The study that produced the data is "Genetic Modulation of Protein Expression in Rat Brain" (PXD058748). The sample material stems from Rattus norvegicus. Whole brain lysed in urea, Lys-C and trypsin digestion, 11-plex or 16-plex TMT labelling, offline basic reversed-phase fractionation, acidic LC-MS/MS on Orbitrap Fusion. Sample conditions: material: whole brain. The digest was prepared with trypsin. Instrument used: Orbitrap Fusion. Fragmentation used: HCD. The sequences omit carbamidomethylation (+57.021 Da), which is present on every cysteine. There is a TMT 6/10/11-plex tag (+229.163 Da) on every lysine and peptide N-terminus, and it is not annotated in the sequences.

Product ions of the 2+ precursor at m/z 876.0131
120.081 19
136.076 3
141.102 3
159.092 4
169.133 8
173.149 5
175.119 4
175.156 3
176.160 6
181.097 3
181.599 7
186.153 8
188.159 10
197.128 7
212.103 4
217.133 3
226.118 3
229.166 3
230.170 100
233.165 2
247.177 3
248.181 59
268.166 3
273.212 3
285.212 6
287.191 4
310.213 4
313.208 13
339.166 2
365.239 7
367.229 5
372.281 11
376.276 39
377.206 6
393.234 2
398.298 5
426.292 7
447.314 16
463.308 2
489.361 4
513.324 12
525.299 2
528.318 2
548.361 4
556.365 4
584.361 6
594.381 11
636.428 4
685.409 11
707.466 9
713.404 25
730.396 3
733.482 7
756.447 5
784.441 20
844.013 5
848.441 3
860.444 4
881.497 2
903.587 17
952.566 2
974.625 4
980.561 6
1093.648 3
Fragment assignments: {"120.081": "immonium F", "230.170": "tag ion", "268.166": "internal APV", "310.213": "internal PVL", "376.276": "y1", "377.206": "b1", "426.292": "b2-CH4SO", "447.314": "y2", "513.324": "b3-CH4SO", "528.318": "internal PVLFA", "584.361": "b4-CH4SO", "594.381": "y3", "707.466": "y4", "713.404": "b5-CH4SO", "784.441": "b6-CH4SO", "844.013": "parent-CH4SO++", "848.441": "b6", "881.497": "b7-CH4SO", "903.587": "y6", "974.625": "y7", "980.561": "b8-CH4SO", "1093.648": "b9-CH4SO"}
Ranking:
1) M(+15.99)ISAEAPVLFAK [0.99]
Elemental formula: C75[13C]8H137N15[15N]2O21S
Calculated monoisotopic mass: 1750.0105 Da
Backbone bonds with an ion: 7 of 11
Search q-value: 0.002
Organism: Rattus norvegicus
Order not shown by the fragments: I2-E5, P7-V8